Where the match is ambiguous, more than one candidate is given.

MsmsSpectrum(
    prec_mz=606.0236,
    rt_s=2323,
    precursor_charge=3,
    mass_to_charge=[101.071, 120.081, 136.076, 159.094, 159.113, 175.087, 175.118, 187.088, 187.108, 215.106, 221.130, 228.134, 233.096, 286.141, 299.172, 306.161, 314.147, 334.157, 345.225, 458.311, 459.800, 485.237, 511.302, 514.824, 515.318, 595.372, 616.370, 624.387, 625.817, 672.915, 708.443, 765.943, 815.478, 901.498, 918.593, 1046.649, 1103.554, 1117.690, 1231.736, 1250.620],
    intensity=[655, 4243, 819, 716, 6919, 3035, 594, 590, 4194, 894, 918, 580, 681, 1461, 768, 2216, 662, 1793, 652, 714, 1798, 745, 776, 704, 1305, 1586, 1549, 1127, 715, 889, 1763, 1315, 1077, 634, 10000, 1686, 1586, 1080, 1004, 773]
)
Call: SVVDALNAQPLLHLGLR [confident, 99%]
Modifications: none
Calculated monoisotopic mass: 1815.0367 Da
Explained intensity: 62%
Backbone bonds with an ion: 11 of 16
Protein match: Nicotinate-nucleotide--dimethylbenzimidazole phosphoribosyltransferase (cobT, Q725Z4)
Protein's organism: Nitratidesulfovibrio vulgaris
Measured neutral mass: 1815.049 Da
Stretches of unproven order: S1-V2, D4-A5, P10-L12, G15-L16
Marked peaks:
Q immonium	101.071
a2	159.113
y1	175.118
b2	187.108
int. LN	228.134
int. VDA	286.141
int. ALN	299.172
int. NAQ	314.147
y3	345.225
y4	458.311
y8^2	459.800
y9-NH3^2	515.318
y5	595.372
y11^2	616.370
y12^2	672.915
y14^2	765.943
y15^2	815.478
y8	918.593
y9	1046.649
y10	1117.690
y11	1231.736
Likely also present: FWMTFSDNYLNHLK (3+), giving b2 334.157, y4 511.302, y5 624.387, y7 901.498, y9 1103.554, y10 1250.620

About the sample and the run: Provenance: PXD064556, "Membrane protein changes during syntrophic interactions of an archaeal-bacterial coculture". Species in the dataset: Nitratidesulfovibrio vulgaris str. Hildenborough and Methanococcus maripaludis S2. Experimental condition: material: whole cells; medium: CCMA medium, anaerobic, 37 °C; time: stationary phase. For digestion, trypsin was used. Data were collected with HCD fragmentation on Orbitrap Exploris 480.